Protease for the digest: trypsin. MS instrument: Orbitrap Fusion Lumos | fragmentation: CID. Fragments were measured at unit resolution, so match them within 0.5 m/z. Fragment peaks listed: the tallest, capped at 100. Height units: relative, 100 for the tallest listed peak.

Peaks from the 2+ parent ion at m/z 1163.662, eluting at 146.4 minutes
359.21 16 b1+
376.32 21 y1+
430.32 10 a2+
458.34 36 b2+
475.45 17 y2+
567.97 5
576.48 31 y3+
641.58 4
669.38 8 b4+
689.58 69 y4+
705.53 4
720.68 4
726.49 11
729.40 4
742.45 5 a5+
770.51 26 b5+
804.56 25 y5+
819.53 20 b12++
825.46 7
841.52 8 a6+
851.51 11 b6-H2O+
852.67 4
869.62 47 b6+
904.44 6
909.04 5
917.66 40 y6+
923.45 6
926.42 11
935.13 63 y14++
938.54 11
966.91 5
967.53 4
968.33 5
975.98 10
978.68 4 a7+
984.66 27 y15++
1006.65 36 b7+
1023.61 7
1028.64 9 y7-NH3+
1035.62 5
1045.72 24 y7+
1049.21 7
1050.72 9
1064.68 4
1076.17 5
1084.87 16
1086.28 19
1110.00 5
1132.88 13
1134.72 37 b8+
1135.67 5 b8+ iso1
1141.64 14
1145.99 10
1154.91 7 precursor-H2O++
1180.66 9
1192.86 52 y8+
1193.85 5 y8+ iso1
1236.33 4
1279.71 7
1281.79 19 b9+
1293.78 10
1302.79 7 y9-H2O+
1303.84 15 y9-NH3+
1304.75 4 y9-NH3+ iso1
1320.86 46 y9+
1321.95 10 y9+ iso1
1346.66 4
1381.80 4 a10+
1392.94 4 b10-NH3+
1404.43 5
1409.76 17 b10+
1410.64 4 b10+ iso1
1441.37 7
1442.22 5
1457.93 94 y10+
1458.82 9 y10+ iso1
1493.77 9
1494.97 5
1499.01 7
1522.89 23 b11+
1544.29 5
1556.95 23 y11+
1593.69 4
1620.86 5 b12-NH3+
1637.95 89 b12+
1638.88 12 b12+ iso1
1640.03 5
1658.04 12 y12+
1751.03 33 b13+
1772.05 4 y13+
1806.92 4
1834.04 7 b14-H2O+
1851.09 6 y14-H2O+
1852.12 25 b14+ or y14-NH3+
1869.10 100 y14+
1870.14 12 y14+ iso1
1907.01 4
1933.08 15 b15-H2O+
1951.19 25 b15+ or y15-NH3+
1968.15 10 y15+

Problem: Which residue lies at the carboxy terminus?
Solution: K = lysine.

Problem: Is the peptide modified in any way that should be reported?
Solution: Yes. The peptide carries the following: a TMT 6/10/11-plex tag on the N-terminus and a TMT 6/10/11-plex tag on K16.

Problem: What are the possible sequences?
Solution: (tmt)-EVPNTVHQFQLDITVK(tmt) (confidence 0.99)

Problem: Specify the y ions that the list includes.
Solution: y1, y2, y3, y4, y5, y6, y7, y8, y9, y10, y11, y12, y13, y14 and y15.